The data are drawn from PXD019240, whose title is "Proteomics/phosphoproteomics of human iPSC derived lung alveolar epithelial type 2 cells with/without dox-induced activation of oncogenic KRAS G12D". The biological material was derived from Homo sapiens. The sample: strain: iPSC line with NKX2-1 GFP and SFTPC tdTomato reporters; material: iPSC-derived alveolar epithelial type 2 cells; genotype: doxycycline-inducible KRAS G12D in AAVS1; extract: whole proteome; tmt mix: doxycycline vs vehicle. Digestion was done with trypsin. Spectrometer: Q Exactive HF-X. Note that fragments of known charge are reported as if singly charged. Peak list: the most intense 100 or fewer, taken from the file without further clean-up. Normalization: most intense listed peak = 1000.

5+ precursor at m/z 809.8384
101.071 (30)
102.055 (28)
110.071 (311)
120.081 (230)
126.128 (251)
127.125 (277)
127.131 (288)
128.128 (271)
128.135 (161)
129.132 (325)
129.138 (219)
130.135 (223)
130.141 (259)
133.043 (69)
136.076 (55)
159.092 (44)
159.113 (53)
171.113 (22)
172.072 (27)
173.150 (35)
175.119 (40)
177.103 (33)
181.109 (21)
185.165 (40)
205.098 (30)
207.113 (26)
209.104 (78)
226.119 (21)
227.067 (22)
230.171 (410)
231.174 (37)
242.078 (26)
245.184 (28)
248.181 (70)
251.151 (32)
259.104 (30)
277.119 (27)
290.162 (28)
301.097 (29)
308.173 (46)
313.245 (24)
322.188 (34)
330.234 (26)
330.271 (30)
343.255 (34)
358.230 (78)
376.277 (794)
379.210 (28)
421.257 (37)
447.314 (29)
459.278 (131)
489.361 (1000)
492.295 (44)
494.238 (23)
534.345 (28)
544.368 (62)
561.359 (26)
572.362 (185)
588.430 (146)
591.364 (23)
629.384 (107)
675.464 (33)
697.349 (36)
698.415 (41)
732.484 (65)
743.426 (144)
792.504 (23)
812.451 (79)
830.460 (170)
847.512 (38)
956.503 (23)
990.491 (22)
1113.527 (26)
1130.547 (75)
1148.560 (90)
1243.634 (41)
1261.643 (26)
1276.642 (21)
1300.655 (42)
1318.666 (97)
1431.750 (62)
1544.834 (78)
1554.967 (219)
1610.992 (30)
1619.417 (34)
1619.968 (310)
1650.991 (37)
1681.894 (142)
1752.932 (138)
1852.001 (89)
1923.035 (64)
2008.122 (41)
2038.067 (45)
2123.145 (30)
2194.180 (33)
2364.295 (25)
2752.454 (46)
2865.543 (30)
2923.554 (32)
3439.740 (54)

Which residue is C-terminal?
Lysine, written K.

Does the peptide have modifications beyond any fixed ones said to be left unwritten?
Yes, this peptide has a TMT 6/10/11-plex tag on the N-terminus, carbamidomethylation on C7, deamidation on N18, a TMT 6/10/11-plex tag on K22 and a TMT 6/10/11-plex tag on K32.

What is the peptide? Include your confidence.
(+229.16)-QTIGNSC(+57.02)GTIGLIHAVAN(+0.98)NQDK(+229.16)LGFEDGSVLK(+229.16) 95%

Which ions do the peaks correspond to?
101.071 Imm-Q
102.055 Imm-E
110.071 Imm-H
120.081 Imm-F
126.128 reporter
127.125 reporter
127.131 reporter
128.128 reporter
128.135 reporter
129.132 reporter
129.138 reporter
130.135 reporter
130.141 reporter
133.043 Imm-C(cam)
171.113 int. IG
172.072 int. GN
177.103 int. GF-CO
181.109 int. HA-CO
205.098 int. GF
209.104 int. HA
230.171 tag ion
231.174 tag ion iso1
245.184 y2++
251.151 int. IH
259.104 int. GNS
277.119 int. FE
308.173 int. HAV
322.188 int. IHA
330.234 a1
358.230 b1
376.277 y1
379.210 int. HAVA
421.257 int. GLIH
459.278 b2
489.361 y2
544.368 a3
572.362 b3
588.430 y3
629.384 b4
675.464 y4
732.484 y5
743.426 b5
812.451 b6-H2O
830.460 b6
847.512 y6
990.491 b7
1130.547 b9-H2O
1148.560 b9
1243.634 b10-H2O
1261.643 b10
1300.655 b11-H2O
1318.666 b11
1431.750 b12
1544.834 b13
1650.991 y11
1681.894 b14
1752.932 b15
1852.001 b16
1923.035 b17
2008.122 y14
2038.067 b18
2123.145 y15
2194.180 y16
2364.295 y18
2752.454 b22
2865.543 b23
3439.740 b29-H2O

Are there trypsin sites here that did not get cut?
1, after K22.

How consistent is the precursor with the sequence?
Calculated m/z: 809.8384; error: -0.1 ppm.

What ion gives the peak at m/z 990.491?
mz=990.491; ion=b7; description=the first 7 residues (QTIGNSC), charge 1+